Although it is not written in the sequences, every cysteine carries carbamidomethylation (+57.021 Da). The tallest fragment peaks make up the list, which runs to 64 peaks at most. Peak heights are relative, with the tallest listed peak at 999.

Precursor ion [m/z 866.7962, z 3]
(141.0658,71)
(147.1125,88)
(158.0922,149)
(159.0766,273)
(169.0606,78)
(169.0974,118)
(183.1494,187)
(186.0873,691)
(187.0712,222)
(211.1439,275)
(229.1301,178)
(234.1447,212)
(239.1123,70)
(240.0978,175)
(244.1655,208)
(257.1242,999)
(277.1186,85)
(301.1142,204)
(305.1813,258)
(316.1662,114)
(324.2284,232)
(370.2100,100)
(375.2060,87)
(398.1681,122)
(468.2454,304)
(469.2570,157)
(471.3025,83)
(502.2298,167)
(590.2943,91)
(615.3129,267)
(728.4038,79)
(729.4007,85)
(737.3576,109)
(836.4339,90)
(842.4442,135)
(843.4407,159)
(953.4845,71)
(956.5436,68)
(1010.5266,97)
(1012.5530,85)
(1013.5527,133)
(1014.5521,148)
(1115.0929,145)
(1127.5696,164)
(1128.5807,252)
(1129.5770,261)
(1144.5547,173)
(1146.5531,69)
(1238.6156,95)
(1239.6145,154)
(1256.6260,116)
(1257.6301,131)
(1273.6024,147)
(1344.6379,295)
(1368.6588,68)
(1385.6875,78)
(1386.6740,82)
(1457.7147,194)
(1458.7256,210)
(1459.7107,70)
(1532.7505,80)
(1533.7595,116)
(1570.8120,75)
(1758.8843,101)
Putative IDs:
1. NAALPILFSTLLAEGNHVFTNMPK	0.99
Modified residues: none
Calculated monoisotopic mass: 2597.3676 Da
Precursor mass error: -0.3 ppm
Organism: Bdellovibrio bacteriovorus
Measured neutral mass: 2597.367 Da
Stretches of unproven order: N1-A2, P5-L7, S9-T10, G15-H17, T20-N21
Annotation: 257.1242 [b_3] | 186.0873 [b_2] | 1344.6379 [y_12] | 211.1439 [int. LP] | 159.0766 [int. EG-CO] | 324.2284 [int. LPI] | 187.0712 [int. EG] | 1458.7256 [y_13 isotope] | 244.1655 [y_2] | 301.1142 [int. EGN] | 1457.7147 [y_13] | 183.1494 [int. LP-CO] | 229.1301 [a_3] | 240.0978 [b_3-NH3] | 1144.5547 [y_10] | 158.0922 [a_2] | 1273.6024 [y_11] | 1115.0929 [y_20^2+] | 737.3576 [y_6] | 1758.8843 [y_16] | 370.2100 [b_4] | 590.2943 [y_5] | 836.4339 [y_7] | 147.1125 [y_1] | 375.2060 [y_3] | 169.0606 [b_2-NH3] | 1570.8120 [y_14] | 953.4845 [y_17^2+] | 239.1123 [b_3-H2O]

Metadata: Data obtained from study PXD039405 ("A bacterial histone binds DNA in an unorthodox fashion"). The sample: organism: Bdellovibrio bacteriovorus; material: cells; extract: whole cell extract; method: Q Exactive, HCD, 120 min gradient. Protease for the digest: trypsin. Method used for fragmentation: HCD.